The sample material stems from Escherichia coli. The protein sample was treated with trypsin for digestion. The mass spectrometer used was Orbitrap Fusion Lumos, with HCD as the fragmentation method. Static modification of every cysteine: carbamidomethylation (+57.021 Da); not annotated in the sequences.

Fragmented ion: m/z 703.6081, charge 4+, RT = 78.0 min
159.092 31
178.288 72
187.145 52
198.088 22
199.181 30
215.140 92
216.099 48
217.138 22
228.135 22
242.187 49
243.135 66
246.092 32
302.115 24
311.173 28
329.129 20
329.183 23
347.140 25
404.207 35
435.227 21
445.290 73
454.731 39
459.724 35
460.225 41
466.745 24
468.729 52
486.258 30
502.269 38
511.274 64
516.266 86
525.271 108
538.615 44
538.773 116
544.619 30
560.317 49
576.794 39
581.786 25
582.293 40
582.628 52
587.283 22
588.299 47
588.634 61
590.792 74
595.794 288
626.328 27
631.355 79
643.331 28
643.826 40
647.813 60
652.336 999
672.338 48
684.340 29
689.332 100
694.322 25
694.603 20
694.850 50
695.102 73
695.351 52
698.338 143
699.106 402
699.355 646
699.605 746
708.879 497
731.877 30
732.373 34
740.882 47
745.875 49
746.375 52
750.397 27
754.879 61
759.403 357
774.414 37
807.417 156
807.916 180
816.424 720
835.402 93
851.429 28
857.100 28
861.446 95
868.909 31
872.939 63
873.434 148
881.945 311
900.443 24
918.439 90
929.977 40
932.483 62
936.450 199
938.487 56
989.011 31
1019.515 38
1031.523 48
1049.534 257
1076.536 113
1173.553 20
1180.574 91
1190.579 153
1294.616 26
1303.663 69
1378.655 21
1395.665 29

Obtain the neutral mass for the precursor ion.
2810.403 Da = 4 × (m/z − 1.00728).

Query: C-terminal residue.
It is lysine (K).

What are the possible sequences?
IEKDWYTLMNTIINGSASE[Methyl]ADAARK
Reliability: 90%

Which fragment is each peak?
445.290	y(4)
560.317	y(5) +D
631.355	y(6) +A
774.414	y(7) +E[Methyl]
861.446	y(8) +S
932.483	y(9) +A
466.745	y(9)²⁺
1019.515	y(10) +S
1076.536	y(11) +G
538.773	y(11)²⁺
1190.579	y(12) +N
595.794	y(12)²⁺
1303.663	y(13) +I
652.336	y(13)²⁺
435.227	y(13)³⁺
708.879	y(14)²⁺ +I
759.403	y(15)²⁺ +T
816.424	y(16)²⁺ +N
544.619	y(16)³⁺
881.945	y(17)²⁺ +M
588.299	y(17)³⁺
938.487	y(18)²⁺ +L
989.011	y(19)²⁺ +T
857.100	y(23)³⁺
243.135	b(2) +IE
486.258	b(4) +KD
672.338	b(5) +W
835.402	b(6) +Y
936.450	b(7) +T
468.729	b(7)²⁺
1049.534	b(8) +L
525.271	b(8)²⁺
1180.574	b(9) +M
590.792	b(9)²⁺
1294.616	b(10) +N
647.813	b(10)²⁺
1395.665	b(11) +T
698.338	b(11)²⁺
754.879	b(12)²⁺ +I
1173.553	y(12)-NH3
587.283	y(12)-NH3²⁺
643.331	y(13)-H2O²⁺
643.826	y(13)-NH3²⁺
750.397	y(15)-H2O²⁺
807.417	y(16)-H2O²⁺
807.916	y(16)-NH3²⁺
872.939	y(17)-H2O²⁺
873.434	y(17)-NH3²⁺
929.977	y(18)-NH3²⁺
918.439	b(7)-H2O
459.724	b(7)-H2O²⁺
1031.523	b(8)-H2O
516.266	b(8)-H2O²⁺
581.786	b(9)-H2O²⁺
689.332	b(11)-H2O²⁺
745.875	b(12)-H2O²⁺
215.140	a(2)
699.106	precursor-H2O⁴⁺
699.355	precursor-NH3⁴⁺
198.088	internal-NT-H2O
216.099	internal-NT
228.135	internal-IN
246.092	internal-MN
302.115	internal-DW
311.173	internal-NTI-H2O
329.129	internal-MNT-H2O
329.183	internal-NTI
347.140	internal-MNT
460.225	internal-TLMN
159.092	W immonium
588.634	y(17)³⁺ M+1
699.605	precursor-NH3⁴⁺ M+1
746.375	b(12)-H2O²⁺ M+1

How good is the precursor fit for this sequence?
The theoretical m/z is 703.6050, which gives an error of +4.4 ppm.